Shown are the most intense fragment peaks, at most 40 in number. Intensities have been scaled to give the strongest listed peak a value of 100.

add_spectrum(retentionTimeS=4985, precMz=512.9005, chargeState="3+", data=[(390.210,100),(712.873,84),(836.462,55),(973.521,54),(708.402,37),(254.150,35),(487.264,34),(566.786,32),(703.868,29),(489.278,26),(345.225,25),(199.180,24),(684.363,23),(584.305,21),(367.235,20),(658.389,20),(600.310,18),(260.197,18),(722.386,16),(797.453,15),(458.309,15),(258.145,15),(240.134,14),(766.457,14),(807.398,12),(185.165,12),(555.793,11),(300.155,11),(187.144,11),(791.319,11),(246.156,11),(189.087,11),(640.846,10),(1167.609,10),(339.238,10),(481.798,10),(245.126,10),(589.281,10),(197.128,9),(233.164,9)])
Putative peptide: LIEPGVEEQVGASR with an iron(III) ion in place of three protons (+52.911 Da); the site is not settled (40%); else none of these (60%)
Neutral mass: 1535.680 Da
Peak identities:
199.180,a2
245.126,y2-NH3
254.150,internal-PGV
390.210,y4
489.278,y5
600.310,y6-NH3
791.319,b7

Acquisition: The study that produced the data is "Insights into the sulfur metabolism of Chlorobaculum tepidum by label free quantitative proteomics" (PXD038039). The origin of the sample is Chlorobaculum tepidum TLS. Experimental condition: material: whole cell lysate; time: 40 hours post incubation. Protein cleavage by trypsin. Fragmented by HCD.